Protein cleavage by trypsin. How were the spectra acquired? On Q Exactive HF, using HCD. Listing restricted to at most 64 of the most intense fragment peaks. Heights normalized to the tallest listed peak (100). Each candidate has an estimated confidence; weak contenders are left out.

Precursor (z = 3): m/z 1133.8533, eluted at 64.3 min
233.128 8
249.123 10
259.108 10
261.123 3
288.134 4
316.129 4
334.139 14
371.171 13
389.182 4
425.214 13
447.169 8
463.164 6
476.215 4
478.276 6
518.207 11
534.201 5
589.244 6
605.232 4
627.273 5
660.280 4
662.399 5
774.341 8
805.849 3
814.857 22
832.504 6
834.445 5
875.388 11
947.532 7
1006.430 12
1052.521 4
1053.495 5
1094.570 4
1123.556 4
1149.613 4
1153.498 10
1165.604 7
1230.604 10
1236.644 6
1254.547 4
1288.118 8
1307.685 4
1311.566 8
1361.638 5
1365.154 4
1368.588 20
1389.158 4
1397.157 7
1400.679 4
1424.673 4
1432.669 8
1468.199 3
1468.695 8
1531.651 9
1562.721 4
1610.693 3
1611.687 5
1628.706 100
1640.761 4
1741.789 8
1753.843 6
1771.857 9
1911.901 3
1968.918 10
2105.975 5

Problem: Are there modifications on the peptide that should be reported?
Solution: Yes. Mods: oxidation on M8 and deamidation on N9.

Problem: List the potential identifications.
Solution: EFGMAAAM[+15.9949]N[+0.9840]GIALHGGLIPYGGTFMTFSDYSR, 0.98

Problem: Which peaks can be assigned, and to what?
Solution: y14 1628.706 | y14++ 814.857 | y12 1368.588 | b3 334.139 | y3 425.214 | y8 1006.430 | y7 875.388 | b5-H2O 518.207 | y18 1968.918 | a2 249.123 | y9 1153.498 | b2-H2O 259.108 | y23++ 1230.604 | b18 1771.857 | y13 1531.651 | y28++ 13C 1468.695 | b4-H2O 447.169 | y24++ 1288.118 | y15 1741.789 | y27++ 1432.669 | y11 1311.566 | y6 774.341 | internal-PY-CO 233.128 | y26++ 1397.157 | b6-H2O 589.244 | b18-H2O 1753.843 | y5 627.273 | y19++ 1053.495 | y25++ 1361.638 | y19 2105.975 | y14-NH3 1611.687 | y10 1254.547 | b3-H2O 316.129 | b17-H2O 1640.761 | y26-CH4SO++ 1365.154 | y27-CH4SO++ 1400.679 | b7-H2O 660.280 | internal-PYGGT 476.215 | y14-H2O++ 805.849 | y17 1911.901 | y28++ 1468.199 | internal-PY 261.123 | y14-H2O 1610.693

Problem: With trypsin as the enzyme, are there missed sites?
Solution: Zero.

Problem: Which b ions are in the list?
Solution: b3 and b18.

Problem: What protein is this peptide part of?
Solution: Transketolase, chromosomal (cbbTC, P21725), residues 417 to 448.

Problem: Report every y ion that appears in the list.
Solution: y3, y5, y6, y7, y8, y9, y10, y11, y12, y13, y14, y15, y17, y18, y19, y23, y24, y25, y26, y27 and y28.